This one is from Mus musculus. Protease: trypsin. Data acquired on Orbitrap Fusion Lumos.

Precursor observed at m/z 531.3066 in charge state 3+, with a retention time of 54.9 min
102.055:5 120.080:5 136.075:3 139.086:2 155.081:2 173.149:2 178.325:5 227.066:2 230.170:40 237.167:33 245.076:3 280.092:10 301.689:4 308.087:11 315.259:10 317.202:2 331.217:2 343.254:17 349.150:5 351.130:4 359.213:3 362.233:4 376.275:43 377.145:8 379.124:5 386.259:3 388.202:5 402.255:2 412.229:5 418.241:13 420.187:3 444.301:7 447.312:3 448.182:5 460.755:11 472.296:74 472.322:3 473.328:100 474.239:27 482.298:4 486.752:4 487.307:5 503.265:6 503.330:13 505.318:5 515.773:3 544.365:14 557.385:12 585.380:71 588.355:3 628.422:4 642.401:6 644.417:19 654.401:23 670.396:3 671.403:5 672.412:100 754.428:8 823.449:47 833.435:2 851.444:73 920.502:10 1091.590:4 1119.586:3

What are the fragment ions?
mz,ion
331.217,y2
444.301,y3
557.385,y4
672.412,y5
343.254,b1
472.296,b2
920.502,b6
460.755,b6++
654.401,y5-H2O
315.259,a1
102.055,immonium E
230.170,whole tag

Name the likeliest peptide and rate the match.
[TMT6plex]-LEDPHVDIIRR
Assignment confidence: very likely

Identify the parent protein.
Transmembrane protein 43 (Tmem43, Q9DBS1), residues 211 to 221.

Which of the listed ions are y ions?
y2, y3, y4 and y5.

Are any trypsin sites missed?
Yes; the enzyme missed 1, after R10.

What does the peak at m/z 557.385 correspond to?
The peak at m/z 557.385 is assigned to y4, which represents the last 4 residues (IIRR), charge 1+.